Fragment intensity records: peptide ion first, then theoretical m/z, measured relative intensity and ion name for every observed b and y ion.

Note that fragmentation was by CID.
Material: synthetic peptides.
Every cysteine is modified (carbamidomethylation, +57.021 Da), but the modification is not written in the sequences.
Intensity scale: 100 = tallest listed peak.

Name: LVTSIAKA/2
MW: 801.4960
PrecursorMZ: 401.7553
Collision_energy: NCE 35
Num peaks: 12
213.160 39 b2
218.150 2 y2
289.187 6 y3
295.679 2 y6++
314.207 6 b3
357.231 22 b7++
489.303 8 y5
514.324 2 b5
585.361 5 b6
590.351 100 y6
689.419 2 y7
713.456 6 b7

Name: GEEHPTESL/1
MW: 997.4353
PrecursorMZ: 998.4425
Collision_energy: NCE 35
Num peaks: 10
348.177 3 y3
449.224 1 y4
453.173 66 b4
546.277 72 y5
550.226 5 b5
651.273 17 b6
683.336 17 y6
780.316 100 b7
812.378 28 y7
867.348 52 b8

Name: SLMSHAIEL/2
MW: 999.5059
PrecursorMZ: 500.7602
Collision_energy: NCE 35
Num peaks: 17
201.123 9 b2
261.145 24 y2
332.164 3 b3
370.692 6 b7++
374.229 1 y3
400.702 8 y7++
419.196 1 b4
435.213 69 b8++
445.266 3 y4
457.244 3 y8++
556.255 3 b5
582.325 2 y5
627.292 3 b6
669.357 9 y6
740.376 100 b7
800.397 23 y7
869.419 62 b8

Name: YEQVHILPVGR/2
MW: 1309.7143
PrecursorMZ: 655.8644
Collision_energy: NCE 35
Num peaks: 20
232.140 2 y2
271.176 1 y5++
293.113 7 b2
331.209 1 y3
385.695 2 b6++
396.248 12 y7++
421.172 28 b3
428.262 76 y4
445.782 3 y8++
509.811 14 y9++
520.240 13 b4
541.346 80 y5
574.333 7 y10++
770.383 52 b6
791.489 100 y7
883.467 53 b7
890.557 25 y8
1018.616 7 y9
1079.588 4 b9
1136.610 2 b10

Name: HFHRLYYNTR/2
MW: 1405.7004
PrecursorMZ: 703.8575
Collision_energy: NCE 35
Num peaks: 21
276.167 8 y2
285.135 68 b2
390.210 11 y3
422.194 8 b3
493.264 5 y7++
509.256 11 b7++
553.273 41 y4
561.794 46 y8++
566.278 35 b8++
578.295 27 b4
616.802 22 b9++
635.328 19 y9++
691.379 16 b5
716.336 24 y5
829.420 100 y6
854.442 32 b6
985.521 8 y7
1017.505 16 b7
1122.580 8 y8
1131.548 19 b8
1232.596 14 b9

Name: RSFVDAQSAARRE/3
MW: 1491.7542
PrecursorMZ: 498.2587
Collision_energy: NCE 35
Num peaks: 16
304.162 1 y2
338.674 2 b6++
391.209 2 b3
444.736 100 y8++
460.263 3 y3
481.738 2 b9++
490.277 5 b4
551.784 2 y10++
595.307 4 b11++
605.304 59 b5
625.318 6 y11++
668.834 15 y12++
673.358 5 b12++
676.341 5 b6
689.369 4 y6
804.400 3 b7

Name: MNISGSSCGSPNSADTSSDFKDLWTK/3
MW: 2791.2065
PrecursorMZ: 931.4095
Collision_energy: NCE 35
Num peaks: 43
331.679 2 y5++
359.175 7 b3
434.240 2 y3
446.207 5 b4
469.261 2 y7++
503.228 2 b5
526.774 1 y8++
547.324 5 y4
570.290 3 y9++
590.260 5 b6
613.806 3 y10++
662.351 3 y5
664.330 7 y11++
677.292 4 b7
721.844 3 y12++
790.446 2 y6
800.878 4 y14++
837.323 5 b8
857.900 2 y15++
894.344 4 b9
906.426 48 y16++
937.514 3 y7
949.942 13 y17++
978.453 40 y18++
981.376 5 b10
1052.541 2 y8
1058.468 35 y19++
1065.939 2 b21++
1078.429 1 b11
1101.984 46 y20++
1123.452 4 b22++
1139.573 1 y9
1145.500 31 y21++
1174.011 67 y22++
1179.994 1 b23++
1192.472 2 b12
1217.527 100 y23++
1226.605 4 y10
1274.069 28 y24++
1279.504 2 b13
1323.558 2 b25++
1327.653 4 y11
1331.090 3 y25++

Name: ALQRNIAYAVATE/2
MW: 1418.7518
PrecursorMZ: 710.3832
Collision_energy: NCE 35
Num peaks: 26
249.108 12 y2
313.187 1 b3
320.145 17 y3
384.230 3 b7++
419.214 9 y4
465.761 4 b8++
469.288 3 b4
490.251 15 y5
501.280 16 b9++
550.814 47 b10++
554.293 4 y10++
583.331 3 b5
586.333 43 b11++
618.323 2 y11++
636.857 100 b12++
653.314 22 y6
674.865 9 y12++
696.415 9 b6
724.351 4 y7
767.452 16 b7
837.435 1 y8
930.516 33 b8
951.478 1 y9
1001.553 32 b9
1100.621 78 b10
1171.658 29 b11

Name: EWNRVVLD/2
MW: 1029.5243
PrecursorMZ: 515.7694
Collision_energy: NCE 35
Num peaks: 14
247.129 56 y2
316.129 2 b2
346.197 6 y3
358.208 1 y6++
392.709 8 b6++
430.172 4 b3
445.266 8 y4
449.251 100 b7++
586.273 4 b4
601.367 6 y5
685.342 10 b5
715.410 12 y6
784.410 66 b6
897.494 8 b7

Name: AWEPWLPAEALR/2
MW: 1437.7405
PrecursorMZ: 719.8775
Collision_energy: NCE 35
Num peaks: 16
258.124 19 b2
359.240 2 y3
387.166 20 b3
478.272 1 y8++
526.798 56 y9++
591.319 28 y10++
656.373 62 y6
670.298 4 b5
684.359 1 y11++
769.457 11 y7
783.382 31 b6
955.536 4 y8
1052.589 100 y9
1080.515 1 b9
1181.631 9 y10
1264.636 1 b11

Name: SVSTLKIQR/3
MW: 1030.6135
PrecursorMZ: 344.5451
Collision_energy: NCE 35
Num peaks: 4
187.108 12 b2
329.224 1 y5++
379.748 2 y6++
423.264 100 y7++

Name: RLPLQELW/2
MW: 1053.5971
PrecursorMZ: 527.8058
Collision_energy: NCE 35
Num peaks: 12
205.097 39 y1
270.192 7 b2
318.181 10 y2
369.219 10 b6++
425.761 34 b7++
447.224 6 y3
480.329 4 b4
575.282 3 y4
608.388 11 b5
737.430 19 b6
785.419 9 y6
850.515 100 b7

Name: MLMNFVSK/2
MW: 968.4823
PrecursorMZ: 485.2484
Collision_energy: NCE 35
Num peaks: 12
234.145 5 y2
245.132 17 b2
333.213 2 y3
363.186 1 y6++
376.172 6 b3
419.728 5 y7++
480.282 2 y4
594.325 17 y5
725.365 100 y6
736.352 3 b6
823.384 2 b7
838.449 21 y7